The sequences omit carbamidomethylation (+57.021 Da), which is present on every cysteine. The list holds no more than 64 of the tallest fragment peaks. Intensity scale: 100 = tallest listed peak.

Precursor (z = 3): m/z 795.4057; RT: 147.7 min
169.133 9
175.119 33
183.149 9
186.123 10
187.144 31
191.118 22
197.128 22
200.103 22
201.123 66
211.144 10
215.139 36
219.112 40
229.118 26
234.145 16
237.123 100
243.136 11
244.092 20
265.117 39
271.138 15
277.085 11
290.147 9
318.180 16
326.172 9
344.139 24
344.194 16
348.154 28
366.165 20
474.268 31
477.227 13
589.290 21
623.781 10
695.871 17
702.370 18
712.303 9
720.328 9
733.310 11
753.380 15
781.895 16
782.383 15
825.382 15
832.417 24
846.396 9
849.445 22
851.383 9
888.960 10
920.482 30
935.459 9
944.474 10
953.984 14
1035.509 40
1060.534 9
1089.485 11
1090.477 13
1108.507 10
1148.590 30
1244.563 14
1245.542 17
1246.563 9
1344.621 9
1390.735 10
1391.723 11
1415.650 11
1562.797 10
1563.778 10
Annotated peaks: y1 = 175.119 | y2 = 290.147 | y4 = 474.268 | y5 = 589.290 | y6 = 702.370 | y7 = 849.445 | y8 = 920.482 | y9 = 1035.509 | y10 = 1148.590 | y13 = 1390.735 | y13++ = 695.871 | y14++ = 753.380 | y15 = 1562.797 | y15++ = 781.895 | y16++ = 832.417 | y17++ = 888.960 | y20++ = 1060.534 | b2 = 265.117 | b3 = 366.165 | b11 = 1108.507 | y18-H2O++ = 944.474 | b3-H2O = 348.154 | a2 = 237.123 | int GK = 186.123 | int TI-CO = 187.144 | int AF-CO = 191.118 | int TI-H2O = 197.128 | int LD-CO = 201.123 | int TI = 215.139 | int AF = 219.112 | int LD = 229.118 | int IE = 243.136
Best hit: TYTIELTGN[Deamidated]GGKLDAFLDAIDR, near certain
Chemical formula: C105H166N26O37
Precursor error: +1.9 ppm
Share of listed intensity explained: 67%
From protein: Acetolactate synthase small subunit (ilvH, Q1LPX8)
Location: 119-140

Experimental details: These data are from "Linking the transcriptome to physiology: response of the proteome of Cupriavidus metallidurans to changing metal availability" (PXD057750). Sample origin: Cupriavidus metallidurans CH34. Sample conditions: medium: Tris-buffered mineral salt medium with sodium gluconate. enzyme=trypsin. Mass spectrometer Orbitrap Exploris 480, fragmentation HCD.